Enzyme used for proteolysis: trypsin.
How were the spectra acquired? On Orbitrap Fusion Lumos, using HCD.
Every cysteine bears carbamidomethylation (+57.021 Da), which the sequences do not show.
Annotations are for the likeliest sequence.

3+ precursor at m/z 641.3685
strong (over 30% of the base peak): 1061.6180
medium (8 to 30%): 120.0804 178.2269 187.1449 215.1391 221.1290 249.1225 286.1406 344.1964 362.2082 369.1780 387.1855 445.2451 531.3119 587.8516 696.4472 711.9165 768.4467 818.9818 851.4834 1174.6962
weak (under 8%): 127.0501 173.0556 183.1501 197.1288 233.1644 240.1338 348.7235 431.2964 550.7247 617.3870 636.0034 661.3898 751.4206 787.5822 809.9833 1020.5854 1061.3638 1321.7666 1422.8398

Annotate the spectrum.
- 431.30: y4
- 617.39: y5
- 851.48: y7
- 1061.62: y9
- 531.31: y9 2+
- 1174.70: y10
- 587.85: y10 2+
- 1321.77: y11
- 661.39: y11 2+
- 1422.84: y12
- 711.92: y12 2+
- 768.45: y13 2+
- 818.98: y14 2+
- 173.06: b2
- 286.14: b3
- 387.19: b4
- 809.98: y14-H2O 2+
- 369.18: b4-H2O
- 187.14: internal LT-CO
- 197.13: internal LT-H2O
- 215.14: internal LT
- 221.13: internal TF-CO
- 249.12: internal TF
- 344.20: internal LTF-H2O
- 362.21: internal LTF
- 445.25: internal PLSF
- 120.08: imm F

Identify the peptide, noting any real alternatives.
GDLTLTFLPLSFWGVKK (near certain, 99%)

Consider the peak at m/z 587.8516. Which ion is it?
m/z 587.8516 is identified as y10 2+, representing the last 10 residues (LPLSFWGVKK), charge 2+.

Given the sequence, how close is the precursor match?
theoretical_mz=641.3644; error=+6.4 ppm.

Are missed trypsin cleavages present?
1 (after K16).